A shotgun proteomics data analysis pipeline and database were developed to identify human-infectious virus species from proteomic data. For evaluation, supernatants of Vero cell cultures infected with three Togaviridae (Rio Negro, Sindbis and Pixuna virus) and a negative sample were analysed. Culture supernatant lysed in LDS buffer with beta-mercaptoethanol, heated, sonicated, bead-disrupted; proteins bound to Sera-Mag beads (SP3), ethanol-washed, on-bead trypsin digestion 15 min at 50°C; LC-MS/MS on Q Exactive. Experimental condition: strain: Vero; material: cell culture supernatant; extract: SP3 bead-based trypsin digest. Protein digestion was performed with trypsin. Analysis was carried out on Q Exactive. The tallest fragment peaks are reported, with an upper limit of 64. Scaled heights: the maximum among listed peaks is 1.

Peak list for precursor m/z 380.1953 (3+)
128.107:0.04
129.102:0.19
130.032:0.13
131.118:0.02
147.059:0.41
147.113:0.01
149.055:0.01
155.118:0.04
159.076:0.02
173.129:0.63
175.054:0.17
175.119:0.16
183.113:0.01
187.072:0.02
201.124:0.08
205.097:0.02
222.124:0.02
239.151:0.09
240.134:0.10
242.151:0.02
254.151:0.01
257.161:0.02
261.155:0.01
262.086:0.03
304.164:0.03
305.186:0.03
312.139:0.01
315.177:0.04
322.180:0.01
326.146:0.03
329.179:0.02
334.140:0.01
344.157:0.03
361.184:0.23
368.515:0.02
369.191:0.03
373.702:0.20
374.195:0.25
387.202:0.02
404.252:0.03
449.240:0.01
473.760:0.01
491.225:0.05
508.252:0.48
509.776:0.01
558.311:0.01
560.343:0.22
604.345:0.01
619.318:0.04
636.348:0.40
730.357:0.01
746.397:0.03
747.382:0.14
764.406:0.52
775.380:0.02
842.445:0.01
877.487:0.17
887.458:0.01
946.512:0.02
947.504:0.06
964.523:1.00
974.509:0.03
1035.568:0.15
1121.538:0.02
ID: CASIQKFGER
Match confidence: 60%
Other candidates: CASLQKFGER [40%]
Mass alone cannot separate the I and L versions.
Annotated peaks, taking the likeliest candidate: 147.059 a2 | 159.076 int AS | 173.129 int SI-CO | 175.054 b2 | 175.119 y1 | 183.113 int SI-H2O | 187.072 int GE | 201.124 int SI | 205.097 int FG | 242.151 int IQ | 257.161 int QK | 262.086 b3 | 304.164 y2 | 322.180 y8^3 | 334.140 int FGE | 344.157 y3-NH3 | 361.184 y3 | 373.702 y6-H2O^2 | 374.195 parent-H2O^3 | 473.760 y8-H2O^2 | 491.225 y4-NH3 | 508.252 y4 | 509.776 y9-NH3^2 | 619.318 y5-NH3 | 636.348 y5 | 746.397 y6-H2O | 747.382 y6-NH3 | 764.406 y6 | 877.487 y7 | 946.512 y8-H2O | 947.504 y8-NH3 | 964.523 y8 | 1035.568 y9